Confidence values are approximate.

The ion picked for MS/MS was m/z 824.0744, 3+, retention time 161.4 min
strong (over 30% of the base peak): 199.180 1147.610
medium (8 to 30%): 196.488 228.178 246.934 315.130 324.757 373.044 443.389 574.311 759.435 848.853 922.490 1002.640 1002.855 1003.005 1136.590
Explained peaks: {"759.44": "y_7", "922.49": "y_8 +Y", "1147.61": "y_11 +PGA", "574.31": "y_11 2+", "315.13": "int. QGE"}
Putative peptide: M[Oxidation]TNWLIAYQGEPGAYSEIAALR
Confidence: weak

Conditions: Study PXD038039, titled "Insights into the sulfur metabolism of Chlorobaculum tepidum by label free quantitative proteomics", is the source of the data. The sample analysed here came from Chlorobaculum tepidum TLS. Sample details: material: whole cell lysate; time: 40 hours post incubation. Proteolysis: trypsin. MS/MS fragmentation: HCD.